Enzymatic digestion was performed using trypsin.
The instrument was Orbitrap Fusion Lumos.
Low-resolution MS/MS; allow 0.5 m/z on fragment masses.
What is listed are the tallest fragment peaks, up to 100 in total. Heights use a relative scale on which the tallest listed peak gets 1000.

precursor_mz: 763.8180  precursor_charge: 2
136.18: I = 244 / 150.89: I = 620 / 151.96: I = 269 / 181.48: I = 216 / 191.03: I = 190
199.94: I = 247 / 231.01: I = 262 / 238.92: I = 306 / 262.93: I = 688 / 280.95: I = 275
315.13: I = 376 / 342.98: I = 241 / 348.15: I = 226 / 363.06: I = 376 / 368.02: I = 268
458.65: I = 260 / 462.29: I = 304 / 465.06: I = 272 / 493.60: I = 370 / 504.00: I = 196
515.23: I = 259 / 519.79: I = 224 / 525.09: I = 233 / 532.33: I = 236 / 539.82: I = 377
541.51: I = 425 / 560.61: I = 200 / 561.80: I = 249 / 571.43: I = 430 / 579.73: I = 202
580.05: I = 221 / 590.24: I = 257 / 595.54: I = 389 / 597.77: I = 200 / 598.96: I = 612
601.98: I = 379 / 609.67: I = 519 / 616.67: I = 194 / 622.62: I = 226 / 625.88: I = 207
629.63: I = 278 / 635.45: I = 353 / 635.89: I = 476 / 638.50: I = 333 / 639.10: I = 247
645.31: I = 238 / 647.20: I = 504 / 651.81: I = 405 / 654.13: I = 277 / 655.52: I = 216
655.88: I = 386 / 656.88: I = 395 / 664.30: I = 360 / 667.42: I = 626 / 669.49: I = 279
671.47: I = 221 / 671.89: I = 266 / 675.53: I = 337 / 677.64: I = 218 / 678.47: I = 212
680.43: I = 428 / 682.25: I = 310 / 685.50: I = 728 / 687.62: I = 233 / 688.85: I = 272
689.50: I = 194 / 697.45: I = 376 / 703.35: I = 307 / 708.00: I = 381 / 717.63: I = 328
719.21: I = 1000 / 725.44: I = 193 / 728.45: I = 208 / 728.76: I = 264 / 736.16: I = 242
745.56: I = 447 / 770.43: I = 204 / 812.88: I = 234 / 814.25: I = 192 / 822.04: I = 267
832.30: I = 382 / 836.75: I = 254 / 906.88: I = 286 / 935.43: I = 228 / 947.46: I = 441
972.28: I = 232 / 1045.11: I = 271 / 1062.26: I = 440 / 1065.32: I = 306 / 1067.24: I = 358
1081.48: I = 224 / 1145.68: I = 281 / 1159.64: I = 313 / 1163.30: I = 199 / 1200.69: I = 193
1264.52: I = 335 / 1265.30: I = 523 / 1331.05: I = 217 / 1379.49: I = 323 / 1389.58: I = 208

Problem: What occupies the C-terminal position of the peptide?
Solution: Arginine (R)

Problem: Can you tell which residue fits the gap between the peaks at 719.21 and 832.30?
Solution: Observed 113.09, residue mass 113.08, matched to leucine or isoleucine (L/I).

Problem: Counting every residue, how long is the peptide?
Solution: 13 amino acid residues.

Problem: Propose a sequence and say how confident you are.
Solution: M[Oxidation]DSDDDIEQVSTR
Match confidence: very high, 99%

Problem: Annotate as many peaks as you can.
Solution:
719.21	y6
262.93	b2
947.46	y8
1062.26	y9
832.30	y7
363.06	y3
1264.52	y11
1379.49	y12
1065.32	b9
465.06	b4
590.24	y5
580.05	b5